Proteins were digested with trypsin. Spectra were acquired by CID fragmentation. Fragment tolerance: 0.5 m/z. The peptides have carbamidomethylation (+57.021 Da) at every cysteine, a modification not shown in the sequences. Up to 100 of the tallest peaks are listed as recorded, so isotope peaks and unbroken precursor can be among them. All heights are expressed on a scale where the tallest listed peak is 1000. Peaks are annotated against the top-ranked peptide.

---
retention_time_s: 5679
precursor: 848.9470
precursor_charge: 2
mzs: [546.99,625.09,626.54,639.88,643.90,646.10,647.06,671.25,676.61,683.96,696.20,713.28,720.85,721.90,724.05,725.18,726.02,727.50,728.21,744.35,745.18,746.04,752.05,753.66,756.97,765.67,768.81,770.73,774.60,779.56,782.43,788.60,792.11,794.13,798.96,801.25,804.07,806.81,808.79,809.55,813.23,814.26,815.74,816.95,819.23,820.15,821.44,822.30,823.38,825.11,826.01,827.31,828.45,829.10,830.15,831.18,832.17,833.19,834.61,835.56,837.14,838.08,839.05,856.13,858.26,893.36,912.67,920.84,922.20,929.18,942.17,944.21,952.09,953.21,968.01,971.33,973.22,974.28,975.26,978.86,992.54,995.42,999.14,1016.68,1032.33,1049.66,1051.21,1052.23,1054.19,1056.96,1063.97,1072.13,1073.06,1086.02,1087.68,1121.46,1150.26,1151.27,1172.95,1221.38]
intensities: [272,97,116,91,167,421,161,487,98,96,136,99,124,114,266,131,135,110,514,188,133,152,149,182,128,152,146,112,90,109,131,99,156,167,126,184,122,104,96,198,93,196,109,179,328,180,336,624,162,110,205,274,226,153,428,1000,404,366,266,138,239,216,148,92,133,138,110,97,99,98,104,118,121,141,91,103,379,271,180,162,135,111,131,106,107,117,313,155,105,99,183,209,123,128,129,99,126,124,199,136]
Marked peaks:
m/z 546.99: y5
m/z 625.09: b6
m/z 646.10: y6
m/z 647.06: y6 M+1
m/z 671.25: y13(2+)
m/z 724.05: b7
m/z 725.18: b7 M+1
m/z 728.21: y14(2+) or y7-NH3
m/z 745.18: y7
m/z 858.26: y8
m/z 952.09: b9
m/z 973.22: y9
m/z 974.28: y9 M+1
m/z 1051.21: b10
m/z 1052.23: b10 M+1
m/z 1150.26: b11
m/z 1221.38: b12
Best candidate: [-17.0265]-QMLGPDVDLVVADITK
Estimated probability: 90%
PTMs: cyclisation to pyroglutamate on the N-terminus
Elemental formula: C75H125N17O25S
Error: +2.4 ppm
Bonds covered: 8 of 15
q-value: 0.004
Precursor neutral mass: 1695.879 Da